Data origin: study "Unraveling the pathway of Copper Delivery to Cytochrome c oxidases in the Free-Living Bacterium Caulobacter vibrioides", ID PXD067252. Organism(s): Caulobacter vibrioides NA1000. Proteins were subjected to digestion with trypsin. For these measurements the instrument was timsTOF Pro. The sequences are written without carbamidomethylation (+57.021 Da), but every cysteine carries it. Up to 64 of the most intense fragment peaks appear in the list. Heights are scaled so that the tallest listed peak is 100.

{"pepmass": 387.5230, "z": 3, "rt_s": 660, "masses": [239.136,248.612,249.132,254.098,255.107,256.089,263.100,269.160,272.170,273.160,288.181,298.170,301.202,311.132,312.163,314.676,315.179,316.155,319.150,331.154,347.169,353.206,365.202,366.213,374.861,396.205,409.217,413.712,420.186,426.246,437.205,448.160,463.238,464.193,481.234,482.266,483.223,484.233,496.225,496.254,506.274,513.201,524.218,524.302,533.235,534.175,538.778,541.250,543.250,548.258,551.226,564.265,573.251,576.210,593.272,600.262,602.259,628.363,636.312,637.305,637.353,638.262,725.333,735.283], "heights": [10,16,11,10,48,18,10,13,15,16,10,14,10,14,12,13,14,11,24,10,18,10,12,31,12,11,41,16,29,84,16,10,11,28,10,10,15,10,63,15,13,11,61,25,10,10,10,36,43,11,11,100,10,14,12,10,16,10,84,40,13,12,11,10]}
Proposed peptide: DRDHNPPGPR
Match probability: 90%
PTMs: none | Formula: C47H73N19O16 | Monoisotopic mass: 1159.5483 Da | Error: -0.9 ppm | Protein: Uncharacterized protein (CCNA_00387, A0A0H3C5R7) | Residues: 28-37
Annotation: 272.170 is y2 | 426.246 is y4 | 524.218 is b4 | 638.262 is b5 | 312.163 is y3-NH3 | 409.217 is y4-NH3 | 506.274 is y5-NH3 | 255.107 is b2-NH3 | 254.098 is b4-NH3^2+ | 496.225 is a4